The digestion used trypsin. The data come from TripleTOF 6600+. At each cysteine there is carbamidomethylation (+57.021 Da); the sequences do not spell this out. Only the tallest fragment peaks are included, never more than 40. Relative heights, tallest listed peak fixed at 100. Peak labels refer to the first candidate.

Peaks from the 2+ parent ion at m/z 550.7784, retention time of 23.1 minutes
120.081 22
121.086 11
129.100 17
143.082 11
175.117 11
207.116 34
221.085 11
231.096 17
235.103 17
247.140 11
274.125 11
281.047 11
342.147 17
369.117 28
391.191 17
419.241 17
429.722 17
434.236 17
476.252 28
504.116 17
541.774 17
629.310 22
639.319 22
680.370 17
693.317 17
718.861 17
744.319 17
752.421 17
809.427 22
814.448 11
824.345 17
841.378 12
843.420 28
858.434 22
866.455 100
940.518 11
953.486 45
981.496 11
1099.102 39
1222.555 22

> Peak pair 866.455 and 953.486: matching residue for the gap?
The gap amounts to 87.031; the matching residue is serine (S) at residue mass 87.032.

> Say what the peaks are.
175.117 -> y1, 419.241 -> y3, 639.319 -> y5, 752.421 -> y6, 809.427 -> y7, 866.455 -> y8, 953.486 -> y9, 207.116 -> a2, 541.774 -> precursor-H2O 2+, 120.081 -> Imm-F

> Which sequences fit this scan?
FSGGLYGPFR, probability 0.99